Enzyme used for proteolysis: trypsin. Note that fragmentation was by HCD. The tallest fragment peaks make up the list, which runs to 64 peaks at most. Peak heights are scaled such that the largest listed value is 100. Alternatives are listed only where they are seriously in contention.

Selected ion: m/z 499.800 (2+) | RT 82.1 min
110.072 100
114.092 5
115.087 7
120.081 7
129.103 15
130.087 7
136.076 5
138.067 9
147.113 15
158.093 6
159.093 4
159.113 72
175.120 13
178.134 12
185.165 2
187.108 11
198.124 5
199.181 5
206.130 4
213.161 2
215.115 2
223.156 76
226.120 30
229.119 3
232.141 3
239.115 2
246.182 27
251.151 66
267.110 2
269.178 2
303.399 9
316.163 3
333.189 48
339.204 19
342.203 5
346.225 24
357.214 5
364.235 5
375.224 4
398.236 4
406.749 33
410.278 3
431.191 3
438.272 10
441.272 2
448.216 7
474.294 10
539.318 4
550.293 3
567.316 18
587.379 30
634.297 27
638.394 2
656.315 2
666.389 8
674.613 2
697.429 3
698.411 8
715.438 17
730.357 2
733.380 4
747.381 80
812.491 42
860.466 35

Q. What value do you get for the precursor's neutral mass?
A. 997.585 Da, from (m/z − 1.00728) × 2.

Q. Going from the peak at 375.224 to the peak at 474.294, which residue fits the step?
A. The two peaks differ by 99.070; this matches valine (V), residue mass 99.068.

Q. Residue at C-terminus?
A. Lysine (K).

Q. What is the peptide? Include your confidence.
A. SVPQLVEVK
Assignment confidence: very high

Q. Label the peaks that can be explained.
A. 129.103 (y1-H2O); 130.087 (y1-NH3); 147.113 (y1); 159.113 (a2); 187.108 (b2); 246.182 (y2); 339.204 (internal PQL); 342.203 (internal LVE); 357.214 (y3-H2O); 375.224 (y3); 398.236 (y7-NH3 2+); 406.749 (y7 2+); 438.272 (internal VPQL); 441.272 (internal LVEV); 474.294 (y4); 567.316 (internal PQLVE); 587.379 (y5); 666.389 (internal PQLVEV); 697.429 (y6-H2O); 698.411 (y6-NH3); 715.438 (y6); 812.491 (y7)